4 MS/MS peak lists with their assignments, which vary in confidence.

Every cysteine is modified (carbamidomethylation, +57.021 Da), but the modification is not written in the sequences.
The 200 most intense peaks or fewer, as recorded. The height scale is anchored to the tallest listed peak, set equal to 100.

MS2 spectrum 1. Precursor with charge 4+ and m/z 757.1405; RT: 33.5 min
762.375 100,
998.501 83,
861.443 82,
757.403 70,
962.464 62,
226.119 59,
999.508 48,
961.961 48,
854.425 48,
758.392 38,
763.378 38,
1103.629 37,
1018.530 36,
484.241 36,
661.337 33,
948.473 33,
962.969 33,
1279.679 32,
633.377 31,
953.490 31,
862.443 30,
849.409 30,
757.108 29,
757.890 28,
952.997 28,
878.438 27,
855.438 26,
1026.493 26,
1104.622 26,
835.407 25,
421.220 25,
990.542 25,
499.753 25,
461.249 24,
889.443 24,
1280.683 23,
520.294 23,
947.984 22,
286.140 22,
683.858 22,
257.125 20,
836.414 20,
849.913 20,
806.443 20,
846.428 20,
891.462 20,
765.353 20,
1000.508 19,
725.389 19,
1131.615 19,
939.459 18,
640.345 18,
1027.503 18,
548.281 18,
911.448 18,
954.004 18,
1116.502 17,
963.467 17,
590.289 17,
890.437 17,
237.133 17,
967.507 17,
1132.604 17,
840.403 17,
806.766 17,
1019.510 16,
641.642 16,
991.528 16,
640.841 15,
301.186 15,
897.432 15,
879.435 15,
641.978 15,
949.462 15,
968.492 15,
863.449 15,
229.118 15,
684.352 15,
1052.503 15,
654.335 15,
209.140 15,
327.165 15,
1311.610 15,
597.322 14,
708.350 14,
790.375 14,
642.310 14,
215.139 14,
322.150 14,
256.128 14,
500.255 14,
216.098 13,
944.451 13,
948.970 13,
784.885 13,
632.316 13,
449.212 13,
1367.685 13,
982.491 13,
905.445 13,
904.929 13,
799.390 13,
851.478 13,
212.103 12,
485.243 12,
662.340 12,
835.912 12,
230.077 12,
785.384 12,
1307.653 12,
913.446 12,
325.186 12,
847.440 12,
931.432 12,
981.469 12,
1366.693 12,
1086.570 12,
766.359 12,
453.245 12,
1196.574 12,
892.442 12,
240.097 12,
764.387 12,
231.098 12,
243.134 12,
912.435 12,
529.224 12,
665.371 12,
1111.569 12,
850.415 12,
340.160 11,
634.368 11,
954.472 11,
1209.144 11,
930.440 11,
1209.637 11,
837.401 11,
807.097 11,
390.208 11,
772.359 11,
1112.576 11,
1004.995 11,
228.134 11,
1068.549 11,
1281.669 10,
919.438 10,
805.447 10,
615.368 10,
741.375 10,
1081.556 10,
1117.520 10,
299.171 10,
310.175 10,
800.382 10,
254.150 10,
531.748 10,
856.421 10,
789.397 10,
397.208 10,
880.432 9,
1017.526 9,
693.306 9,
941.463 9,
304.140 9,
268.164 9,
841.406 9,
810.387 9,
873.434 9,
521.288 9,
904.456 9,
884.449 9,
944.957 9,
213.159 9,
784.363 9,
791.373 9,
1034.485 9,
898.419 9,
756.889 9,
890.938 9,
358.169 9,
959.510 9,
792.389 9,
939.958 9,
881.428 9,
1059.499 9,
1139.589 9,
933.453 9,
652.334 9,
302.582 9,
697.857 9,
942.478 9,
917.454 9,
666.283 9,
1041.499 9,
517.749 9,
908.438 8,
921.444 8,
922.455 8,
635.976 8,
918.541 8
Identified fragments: [(240.097, "b3-NH3"), (256.128, "SPA internal"), (257.125, "b3"), (304.140, "PSH-H2O internal"), (322.150, "PSH internal"), (340.160, "b4-H2O"), (358.169, "b4"), (390.208, "y3"), (421.220, "PSHV internal"), (453.245, "b5-H2O"), (461.249, "y4"), (499.753, "y9^2+"), (500.255, "y9^2+ 13C"), (590.289, "y5"), (640.345, "y12^2+"), (640.841, "y12^2+ 13C"), (641.642, "y18^3+"), (641.978, "y18^3+ 13C"), (642.310, "y18^3+ 13C2"), (661.337, "y6"), (662.340, "y6 13C"), (683.858, "y13^2+"), (741.375, "y14^2+"), (762.375, "y7"), (763.378, "y7 13C"), (764.387, "y7 13C2"), (784.885, "y15^2+"), (785.384, "y15^2+ 13C"), (792.389, "b8"), (840.403, "y16-H2O^2+"), (849.409, "y16^2+"), (849.913, "y16^2+ 13C"), (850.415, "y16^2+ 13C2"), (861.443, "y8"), (862.443, "y8 13C"), (863.449, "y8 13C2"), (891.462, "b9"), (904.929, "y17-NH3^2+"), (913.446, "y17^2+"), (961.961, "y18^2+"), (962.464, "y18^2+ 13C"), (962.969, "y18^2+ 13C2"), (963.467, "y18^2+ 13C3"), (981.469, "y9-NH3"), (990.542, "b10"), (998.501, "y9"), (999.508, "y9 13C"), (1000.508, "y9 13C2"), (1103.629, "b11"), (1111.569, "y10"), (1112.576, "y10 13C"), (1132.604, "b22^2+"), (1279.679, "y12"), (1280.683, "y12 13C"), (1366.693, "y13"), (1367.685, "y13 13C")]
Candidate: GQATLPSHVVLPQT(fo)SDSPAIHVTAEASQR
Reliability: 80%
Not ruled out: GQATLPSHVVLPQTS(fo)DSPAIHVTAEASQR (10%)
The doubt is over which residue is modified.
Observed mass: 3024.533 Da

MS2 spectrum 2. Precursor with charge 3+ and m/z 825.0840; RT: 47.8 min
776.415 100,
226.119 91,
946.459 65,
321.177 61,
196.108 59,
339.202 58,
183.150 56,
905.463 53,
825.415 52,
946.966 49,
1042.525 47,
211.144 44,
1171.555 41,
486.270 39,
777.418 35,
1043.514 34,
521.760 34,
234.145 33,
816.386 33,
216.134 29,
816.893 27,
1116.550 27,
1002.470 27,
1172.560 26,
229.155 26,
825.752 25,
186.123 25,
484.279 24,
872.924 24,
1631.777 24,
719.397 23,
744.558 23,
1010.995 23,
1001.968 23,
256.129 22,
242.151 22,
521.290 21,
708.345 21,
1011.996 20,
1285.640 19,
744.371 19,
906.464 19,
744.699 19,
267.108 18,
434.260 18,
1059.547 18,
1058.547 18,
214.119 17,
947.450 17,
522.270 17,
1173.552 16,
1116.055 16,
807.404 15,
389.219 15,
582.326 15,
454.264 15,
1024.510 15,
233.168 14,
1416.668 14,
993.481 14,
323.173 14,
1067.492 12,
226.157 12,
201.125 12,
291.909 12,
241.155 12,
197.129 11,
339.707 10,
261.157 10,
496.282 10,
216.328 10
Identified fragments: [(183.150, "PL-CO internal"), (201.125, "IS internal"), (211.144, "PL internal"), (216.134, "a2"), (226.119, "b2-H2O"), (226.157, "KP internal"), (234.145, "y2"), (242.151, "LQ internal"), (256.129, "GPT internal"), (261.157, "FI internal"), (267.108, "EH internal"), (321.177, "y3"), (323.173, "b3-H2O"), (339.202, "PLQ internal"), (389.219, "LQF internal"), (434.260, "y4"), (454.264, "b4"), (486.270, "PLQF internal"), (521.290, "y5"), (521.760, "y10^2+"), (582.326, "b5"), (708.345, "y13^2+"), (719.397, "y7"), (776.415, "y8"), (777.418, "y8 13C"), (816.386, "y15^2+"), (816.893, "y15^2+ 13C"), (872.924, "y16^2+"), (905.463, "y9"), (906.464, "y9 13C"), (946.459, "y17^2+"), (946.966, "y17^2+ 13C"), (1001.968, "y18-NH3^2+"), (1002.470, "y18-NH3^2+ 13C"), (1024.510, "y10-H2O"), (1042.525, "y10"), (1058.547, "b9"), (1059.547, "b9 13C"), (1171.555, "y11"), (1172.560, "y11 13C"), (1285.640, "b11-NH3"), (1631.777, "y15")]
Candidate: (fo)-SKPLQFISEMLEHEGPTSLSSK
Reliability: 60%
Not ruled out: SK(fo)PLQFISEMLEHEGPTSLSSK (15%); S(fo)KPLQFISEMLEHEGPTSLSSK (15%)
The doubt is over which residue is modified.
Observed mass: 2472.230 Da

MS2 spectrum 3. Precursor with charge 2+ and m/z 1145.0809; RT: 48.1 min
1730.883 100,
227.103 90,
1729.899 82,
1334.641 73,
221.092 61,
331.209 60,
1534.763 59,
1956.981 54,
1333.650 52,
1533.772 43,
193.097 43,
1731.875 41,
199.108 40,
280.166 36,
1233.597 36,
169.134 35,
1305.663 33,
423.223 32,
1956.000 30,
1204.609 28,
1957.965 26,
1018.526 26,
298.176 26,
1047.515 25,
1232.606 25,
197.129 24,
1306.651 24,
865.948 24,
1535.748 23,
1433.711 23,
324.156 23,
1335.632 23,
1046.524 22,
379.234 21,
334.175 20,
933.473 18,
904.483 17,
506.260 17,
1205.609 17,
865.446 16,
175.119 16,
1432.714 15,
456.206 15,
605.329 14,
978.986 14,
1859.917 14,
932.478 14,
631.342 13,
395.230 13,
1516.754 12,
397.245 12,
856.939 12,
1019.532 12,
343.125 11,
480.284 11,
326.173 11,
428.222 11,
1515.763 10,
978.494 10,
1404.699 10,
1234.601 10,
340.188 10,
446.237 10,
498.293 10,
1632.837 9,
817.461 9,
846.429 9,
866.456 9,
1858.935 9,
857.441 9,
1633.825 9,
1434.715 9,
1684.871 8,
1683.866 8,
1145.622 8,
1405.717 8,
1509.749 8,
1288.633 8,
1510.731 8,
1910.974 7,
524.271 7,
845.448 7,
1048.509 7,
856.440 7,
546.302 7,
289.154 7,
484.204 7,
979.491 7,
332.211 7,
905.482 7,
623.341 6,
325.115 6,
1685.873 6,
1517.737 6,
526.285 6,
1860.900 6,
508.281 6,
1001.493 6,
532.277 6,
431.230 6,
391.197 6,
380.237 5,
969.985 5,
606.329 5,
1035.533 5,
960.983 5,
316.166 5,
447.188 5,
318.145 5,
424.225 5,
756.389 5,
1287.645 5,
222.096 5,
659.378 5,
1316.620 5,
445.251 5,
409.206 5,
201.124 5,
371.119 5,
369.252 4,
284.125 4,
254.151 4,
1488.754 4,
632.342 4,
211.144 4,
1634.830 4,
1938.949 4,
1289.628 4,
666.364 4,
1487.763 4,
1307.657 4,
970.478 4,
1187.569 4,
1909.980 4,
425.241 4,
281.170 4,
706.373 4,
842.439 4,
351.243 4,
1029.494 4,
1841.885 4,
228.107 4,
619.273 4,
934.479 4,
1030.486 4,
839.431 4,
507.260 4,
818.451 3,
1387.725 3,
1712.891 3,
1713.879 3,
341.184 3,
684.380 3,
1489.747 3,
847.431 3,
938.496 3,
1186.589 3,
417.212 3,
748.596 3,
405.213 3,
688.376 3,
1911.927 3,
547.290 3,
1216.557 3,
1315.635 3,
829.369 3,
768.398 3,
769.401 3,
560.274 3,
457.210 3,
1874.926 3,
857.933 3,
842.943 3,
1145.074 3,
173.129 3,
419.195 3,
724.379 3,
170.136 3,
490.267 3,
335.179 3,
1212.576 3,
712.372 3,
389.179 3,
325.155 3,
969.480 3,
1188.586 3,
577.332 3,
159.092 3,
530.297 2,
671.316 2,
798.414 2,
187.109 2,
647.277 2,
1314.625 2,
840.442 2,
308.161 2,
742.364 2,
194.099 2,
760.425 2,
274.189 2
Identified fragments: [(159.092, "imm W"), (175.119, "y1"), (193.097, "a2"), (194.099, "a2 13C"), (221.092, "b2"), (222.096, "b2 13C"), (274.189, "y2"), (280.166, "PVT-H2O internal"), (281.170, "PVT-H2O internal 13C"), (298.176, "PVT internal"), (308.161, "EPV-H2O internal"), (316.166, "b3-H2O"), (324.156, "PEP internal"), (326.173, "EPV internal"), (331.209, "y3"), (332.211, "y3 13C"), (334.175, "b3"), (335.179, "b3 13C"), (340.188, "LPE internal"), (397.245, "PVTV internal"), (423.223, "PEPV internal"), (424.225, "PEPV internal 13C"), (428.222, "y4-NH3"), (431.230, "b4"), (445.251, "y4"), (524.271, "PEPVT internal"), (526.285, "PVTVT(fo) internal"), (532.277, "a5"), (546.302, "y5"), (560.274, "b5"), (623.341, "PEPVTV internal"), (659.378, "y6"), (756.389, "b7"), (760.425, "y7"), (817.461, "y8"), (839.431, "b8-H2O"), (840.442, "b8-H2O 13C"), (856.440, "y16-H2O^2+"), (856.939, "y16-NH3^2+"), (857.441, "y16-NH3^2+ 13C"), (865.446, "y16^2+"), (865.948, "y16^2+ 13C"), (866.456, "y16^2+ 13C2"), (904.483, "y9"), (905.482, "y9 13C"), (938.496, "b9-H2O"), (969.480, "y18-H2O^2+"), (969.985, "y18-NH3^2+"), (978.494, "y18^2+"), (1001.493, "y10-NH3"), (1018.526, "y10"), (1019.532, "y10 13C"), (1145.074, "parent^2+"), (1186.589, "y11-H2O"), (1187.569, "y11-NH3"), (1204.609, "y11"), (1205.609, "y11 13C"), (1315.635, "y12-H2O"), (1316.620, "y12-NH3"), (1333.650, "y12"), (1432.714, "y13"), (1433.711, "y13 13C"), (1434.715, "y13 13C2"), (1515.763, "y14-H2O"), (1516.754, "y14-NH3"), (1533.772, "y14"), (1534.763, "y14 13C"), (1632.837, "y15"), (1729.899, "y16"), (1841.885, "y17-NH3"), (1858.935, "y17"), (1938.949, "y18-NH3"), (1956.000, "y18")]
Candidate: GYLPEPVTVT(fo)WNSGTLTNGVR
Reliability: 45%
Not ruled out: GYLPEPVTVTWNSGT(fo)LTNGVR (30%); GYLPEPVTVTWNS(fo)GTLTNGVR (10%)
The doubt is over which residue is modified.
Observed mass: 2288.147 Da

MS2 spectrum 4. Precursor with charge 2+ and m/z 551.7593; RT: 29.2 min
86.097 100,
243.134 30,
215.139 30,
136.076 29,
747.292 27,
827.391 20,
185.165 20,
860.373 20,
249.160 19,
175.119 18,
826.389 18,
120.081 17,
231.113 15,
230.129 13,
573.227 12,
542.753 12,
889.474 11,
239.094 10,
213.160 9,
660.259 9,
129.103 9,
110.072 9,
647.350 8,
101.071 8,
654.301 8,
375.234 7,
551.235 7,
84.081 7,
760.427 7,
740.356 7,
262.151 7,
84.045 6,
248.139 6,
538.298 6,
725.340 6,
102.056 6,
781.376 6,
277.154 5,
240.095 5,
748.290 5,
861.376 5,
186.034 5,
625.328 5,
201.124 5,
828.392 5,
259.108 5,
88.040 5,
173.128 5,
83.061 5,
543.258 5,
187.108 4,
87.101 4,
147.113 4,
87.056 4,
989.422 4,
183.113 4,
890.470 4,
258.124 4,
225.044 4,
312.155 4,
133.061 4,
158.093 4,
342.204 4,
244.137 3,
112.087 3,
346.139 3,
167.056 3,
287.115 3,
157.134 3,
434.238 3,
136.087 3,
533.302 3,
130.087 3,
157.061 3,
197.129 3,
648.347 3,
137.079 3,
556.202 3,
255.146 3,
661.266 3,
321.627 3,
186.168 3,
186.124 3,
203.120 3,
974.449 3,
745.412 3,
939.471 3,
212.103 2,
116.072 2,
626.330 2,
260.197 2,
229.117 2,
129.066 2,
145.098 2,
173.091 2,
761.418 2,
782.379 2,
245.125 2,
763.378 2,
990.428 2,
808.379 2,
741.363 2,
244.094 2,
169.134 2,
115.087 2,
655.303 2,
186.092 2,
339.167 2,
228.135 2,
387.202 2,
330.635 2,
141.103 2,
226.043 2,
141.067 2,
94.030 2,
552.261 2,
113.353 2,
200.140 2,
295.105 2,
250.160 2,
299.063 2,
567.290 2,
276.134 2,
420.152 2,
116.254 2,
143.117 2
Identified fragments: [(84.045, "imm Q-NH3"), (86.097, "imm L/I"), (87.101, "imm L/I 13C"), (101.071, "a1"), (112.087, "imm R-NH3"), (120.081, "imm F"), (136.076, "imm Y"), (137.079, "imm Y 13C"), (158.093, "y1-NH3"), (175.119, "y1"), (245.125, "y2-NH3"), (248.139, "a2"), (258.124, "b2-H2O"), (259.108, "b2-NH3"), (262.151, "y2"), (276.134, "b2"), (346.139, "b3-NH3"), (375.234, "y3"), (538.298, "y4"), (542.753, "parent-H2O^2+"), (543.258, "parent-H2O^2+ 13C"), (625.328, "y5"), (626.330, "y5 13C"), (740.356, "y6"), (741.363, "y6 13C"), (827.391, "y7"), (828.392, "y7 13C"), (974.449, "y8")]
Candidate: QFSS(fo)SYLSR
Reliability: 90%
Formula: C48H71N13O17
Observed mass: 1101.504 Da

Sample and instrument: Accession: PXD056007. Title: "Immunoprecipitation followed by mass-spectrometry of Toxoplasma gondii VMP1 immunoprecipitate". Sample organism: Toxoplasma gondii RH. The sample: strain: RH TIR1; material: tachyzoites grown in human foreskin fibroblasts; genotype: VMP1 auxin-inducible degron, HA-tagged; treatment: no auxin (IAA); time: 48 h post-infection; extract: anti-HA immunoprecipitate. The protease here was trypsin. Which instrument and fragmentation? Q Exactive HF and HCD.